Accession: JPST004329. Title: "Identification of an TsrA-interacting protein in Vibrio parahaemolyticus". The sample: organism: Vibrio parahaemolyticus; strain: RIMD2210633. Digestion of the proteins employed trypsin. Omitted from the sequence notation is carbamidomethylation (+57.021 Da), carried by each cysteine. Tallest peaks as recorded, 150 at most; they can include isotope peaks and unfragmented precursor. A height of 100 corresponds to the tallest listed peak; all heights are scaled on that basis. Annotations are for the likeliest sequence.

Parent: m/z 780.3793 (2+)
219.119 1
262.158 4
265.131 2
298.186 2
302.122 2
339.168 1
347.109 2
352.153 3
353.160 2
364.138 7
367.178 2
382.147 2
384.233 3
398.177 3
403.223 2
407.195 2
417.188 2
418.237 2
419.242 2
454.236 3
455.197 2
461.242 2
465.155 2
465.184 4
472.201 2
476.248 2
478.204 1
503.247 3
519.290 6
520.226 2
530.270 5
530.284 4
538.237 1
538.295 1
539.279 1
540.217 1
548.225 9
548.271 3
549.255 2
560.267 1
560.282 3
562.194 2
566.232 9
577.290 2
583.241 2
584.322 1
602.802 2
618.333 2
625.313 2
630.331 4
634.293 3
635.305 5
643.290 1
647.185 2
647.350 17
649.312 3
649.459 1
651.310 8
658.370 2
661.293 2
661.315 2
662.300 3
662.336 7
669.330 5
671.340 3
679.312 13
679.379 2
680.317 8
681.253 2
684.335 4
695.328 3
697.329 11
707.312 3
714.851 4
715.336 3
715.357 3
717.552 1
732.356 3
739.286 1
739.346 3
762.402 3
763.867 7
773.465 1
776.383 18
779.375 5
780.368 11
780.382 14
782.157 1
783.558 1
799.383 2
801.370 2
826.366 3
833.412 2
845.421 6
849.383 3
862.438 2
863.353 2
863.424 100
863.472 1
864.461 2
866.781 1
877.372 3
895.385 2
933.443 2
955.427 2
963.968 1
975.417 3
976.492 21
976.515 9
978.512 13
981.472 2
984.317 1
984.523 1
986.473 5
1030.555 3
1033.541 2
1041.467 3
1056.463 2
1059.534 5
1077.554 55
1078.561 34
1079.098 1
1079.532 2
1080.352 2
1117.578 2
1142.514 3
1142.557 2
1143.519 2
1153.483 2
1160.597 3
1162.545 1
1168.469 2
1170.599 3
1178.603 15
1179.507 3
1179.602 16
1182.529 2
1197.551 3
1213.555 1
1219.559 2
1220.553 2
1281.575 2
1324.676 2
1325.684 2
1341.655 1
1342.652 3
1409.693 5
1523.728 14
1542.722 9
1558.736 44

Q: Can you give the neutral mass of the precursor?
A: Mass (neutral) 1558.744 Da, computed as (m/z − 1.00728) × 2.

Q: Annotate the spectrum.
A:
* 418.237 = y4
* 519.290 = y5 +T
* 647.350 = y6 +Q
* 776.383 = y7 +E
* 863.424 = y8 +S
* 976.515 = y9 +L
* 1077.554 = y10 +T
* 539.279 = y10(2+)
* 1178.603 = y11 +T
* 1341.655 = y12 +Y
* 671.340 = y12(2+)
* 714.851 = y13(2+) +S
* 382.147 = b3 +MSY
* 697.329 = b6 +TTL
* 1041.467 = b9 +SEQ
* 1142.514 = b10 +T
* 630.331 = y6-NH3
* 845.421 = y8-H2O
* 1059.534 = y10-H2O
* 530.270 = y10-H2O(2+)
* 1160.597 = y11-H2O
* 662.336 = y12-H2O(2+)
* 364.138 = b3-H2O
* 465.184 = b4-H2O
* 566.232 = b5-H2O
* 679.312 = b6-H2O
* 895.385 = b8-H2O
* 1281.575 = b12-NH3
* 669.330 = a6
* 352.153 = SYT internal
* 403.223 = TTLS internal
* 680.317 = b6-H2O iso1
* 715.357 = y13(2+) iso1
* 1078.561 = y10 iso1
* 1143.519 = b10 iso1
* 1179.602 = y11 iso1

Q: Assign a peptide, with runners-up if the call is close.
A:
1. MSYTTLSEQTGVSR, probability 99%

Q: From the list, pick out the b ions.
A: b3, b6, b9 and b10.

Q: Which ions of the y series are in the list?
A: y4, y5, y6, y7, y8, y9, y10, y11, y12 and y13.

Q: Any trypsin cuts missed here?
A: Zero missed sites.

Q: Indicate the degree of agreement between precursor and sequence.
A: The computed m/z is 780.3721; the error is therefore +9.2 ppm.